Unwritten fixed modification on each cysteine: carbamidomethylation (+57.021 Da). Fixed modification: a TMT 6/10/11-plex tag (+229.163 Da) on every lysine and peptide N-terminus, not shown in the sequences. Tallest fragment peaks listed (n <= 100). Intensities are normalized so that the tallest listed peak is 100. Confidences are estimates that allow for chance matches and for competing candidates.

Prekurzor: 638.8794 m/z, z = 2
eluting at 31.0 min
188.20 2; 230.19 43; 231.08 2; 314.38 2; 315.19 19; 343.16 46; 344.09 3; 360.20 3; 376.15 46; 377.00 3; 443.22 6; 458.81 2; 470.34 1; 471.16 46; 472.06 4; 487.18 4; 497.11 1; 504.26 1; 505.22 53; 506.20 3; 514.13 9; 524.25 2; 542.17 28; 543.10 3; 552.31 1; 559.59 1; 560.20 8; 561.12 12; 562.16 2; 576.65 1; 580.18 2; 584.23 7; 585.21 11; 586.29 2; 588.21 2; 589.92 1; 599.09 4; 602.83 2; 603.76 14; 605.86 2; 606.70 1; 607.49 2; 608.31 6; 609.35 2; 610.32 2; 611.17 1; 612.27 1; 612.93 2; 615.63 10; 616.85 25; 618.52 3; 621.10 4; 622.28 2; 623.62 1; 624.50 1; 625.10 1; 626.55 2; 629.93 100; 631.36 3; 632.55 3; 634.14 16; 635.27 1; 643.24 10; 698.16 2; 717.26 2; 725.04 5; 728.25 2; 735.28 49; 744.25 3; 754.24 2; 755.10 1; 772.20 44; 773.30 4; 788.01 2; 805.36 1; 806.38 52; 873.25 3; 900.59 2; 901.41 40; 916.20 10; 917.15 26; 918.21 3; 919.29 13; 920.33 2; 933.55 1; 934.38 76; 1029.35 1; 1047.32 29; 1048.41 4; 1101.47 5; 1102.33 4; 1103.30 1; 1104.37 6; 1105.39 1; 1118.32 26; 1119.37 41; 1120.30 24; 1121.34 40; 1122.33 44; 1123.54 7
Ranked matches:
1) LQATEEK [0.99]
Modifications: only the fixed ones
Monoisotopic mass: 1275.7440 Da
From protein: Adenylate cyclase type 5 (Adcy5, P84309)
Measured neutral mass: 1275.744 Da
Order taken from the database: none
Interpreted peaks: 376.15 y1 +K, 505.22 y2 +E, 634.14 y3 +E, 735.28 y4 +T, 806.38 y5 +A, 934.38 y6 +Q, 343.16 b1 +L, 471.16 b2 +Q, 542.17 b3 +A, 643.24 b4 +T, 772.20 b5 +E, 901.41 b6 +E, 487.18 y2-H2O, 717.26 y4-H2O, 754.24 b5-H2O, 315.19 a1, 443.22 a2, 514.13 a3, 629.93 p-H2O(2+), 377.00 y1 iso1, 472.06 b2 iso1, 506.20 y2 iso1, 543.10 b3 iso1, 635.27 y3 iso1, 755.10 b5-H2O iso1, 773.30 b5 iso1

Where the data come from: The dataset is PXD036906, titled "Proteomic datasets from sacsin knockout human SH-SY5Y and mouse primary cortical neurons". The specimen is from Mus musculus. Enzymatic digestion was performed using trypsin. MS/MS fragmentation: CID. Low-resolution MS/MS; allow 0.5 m/z on fragment masses.